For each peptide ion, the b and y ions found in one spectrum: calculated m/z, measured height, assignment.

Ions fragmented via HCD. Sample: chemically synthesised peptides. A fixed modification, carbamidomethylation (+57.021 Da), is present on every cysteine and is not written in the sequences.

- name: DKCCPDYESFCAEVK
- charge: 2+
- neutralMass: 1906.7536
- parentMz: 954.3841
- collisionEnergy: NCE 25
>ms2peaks
147.11 14 <y(1)>
244.13 24 <b(2)>
246.18 38 <y(2)>
375.22 8 <y(3)>
404.16 53 <b(3)>
446.26 10 <y(4)>
564.19 73 <b(4)>
606.29 20 <y(5)>
731.76 8 <b(11)^2>
752.81 16 <y(12)^2>
753.36 7 <y(6)>
767.28 10 <b(12)^2>
776.27 29 <b(6)>
831.80 27 <b(13)^2>
832.82 57 <y(13)^2>
840.39 32 <y(7)>
881.33 18 <b(14)^2>
896.87 58 <y(14)^2>
939.33 13 <b(7)>
969.43 23 <y(8)>
1132.50 25 <y(9)>
1247.52 7 <y(10)>
1344.58 100 <y(11)>

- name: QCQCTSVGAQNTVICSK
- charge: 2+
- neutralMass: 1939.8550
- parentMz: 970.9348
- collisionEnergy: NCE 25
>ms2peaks
147.11 2 <y(1)>
234.14 12 <y(2)>
289.10 16 <b(2)>
394.18 49 <y(3)>
417.16 14 <b(3)>
507.26 43 <y(4)>
577.19 5 <b(4)>
606.33 10 <y(5)>
678.23 7 <b(5)>
707.38 7 <y(6)>
762.86 3 <y(14)^2>
765.27 3 <b(6)>
821.42 14 <y(7)>
826.89 4 <y(15)^2>
864.33 8 <b(7)>
906.91 3 <y(16)^2>
921.36 1 <b(8)>
949.48 17 <y(8)>
992.39 2 <b(9)>
1020.51 13 <y(9)>
1077.54 100 <y(10)>
1120.45 3 <b(10)>
1176.60 21 <y(11)>
1263.64 27 <y(12)>
1335.54 1 <b(12)>
1364.68 15 <y(13)>
1434.61 2 <b(13)>
1524.71 12 <y(14)>
1547.69 4 <b(14)>
1652.77 7 <y(15)>

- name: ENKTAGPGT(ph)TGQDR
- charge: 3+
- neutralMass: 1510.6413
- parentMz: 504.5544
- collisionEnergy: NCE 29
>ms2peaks
175.12 13 <y(1)>
238.12 10 <y(4)^2>
244.09 4 <b(2)>
288.64 10 <y(5)^2>
290.15 9 <y(2)>
418.20 17 <y(3)>
456.18 18 <y(8)^2>
473.24 3 <b(4)>
475.23 100 <y(4)>
484.70 11 <y(9)^2>
576.27 46 <y(5)>
601.29 11 <b(6)>
634.79 12 <y(12)^2>
691.81 4 <y(13)^2>
755.37 4 <b(8)>

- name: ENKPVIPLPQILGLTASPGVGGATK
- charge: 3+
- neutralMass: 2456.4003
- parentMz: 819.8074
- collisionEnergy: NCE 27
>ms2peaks
147.11 3 <y(1)>
244.09 2 <b(2)>
248.16 3 <y(2)>
343.70 4 <y(8)^2>
372.19 4 <b(3)>
376.22 5 <y(4)>
387.21 3 <y(9)^2>
433.24 17 <y(5)>
494.79 3 <b(9)^2>
529.80 3 <y(12)^2>
532.31 3 <y(6)>
558.82 25 <b(10)^2>
568.31 3 <b(5)>
589.33 5 <y(7)>
614.85 4 <y(14)^2>
615.37 34 <b(11)^2>
671.91 15 <b(12)^2>
681.39 35 <b(6)>
686.38 97 <y(8)>
700.42 24 <b(13)^2>
756.96 11 <b(14)^2>
773.42 89 <y(9)>
778.45 4 <b(7)>
783.95 21 <y(17)^2>
807.48 9 <b(15)^2>
843.00 4 <b(16)^2>
844.45 76 <y(10)>
886.52 3 <b(17)^2>
889.01 8 <y(19)^2>
891.53 34 <b(8)>
945.50 90 <y(11)>
1043.62 5 <y(22)^2>
1058.58 28 <y(12)>
1115.61 100 <y(13)>
1228.69 32 <y(14)>
1229.73 29 <b(11)>
1341.77 8 <y(15)>
1342.81 9 <b(12)>
1399.83 7 <b(13)>
1512.91 3 <b(14)>

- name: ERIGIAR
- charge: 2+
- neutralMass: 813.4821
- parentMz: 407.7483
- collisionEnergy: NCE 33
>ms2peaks
175.12 100 <y(1)>
246.16 20 <y(2)>
265.18 3 <y(5)^2>
286.15 21 <b(2)>
343.23 83 <y(6)^2>
359.24 14 <y(3)>
399.24 37 <b(3)>
416.26 95 <y(4)>
456.26 22 <b(4)>
529.35 85 <y(5)>
569.34 38 <b(5)>
640.38 29 <b(6)>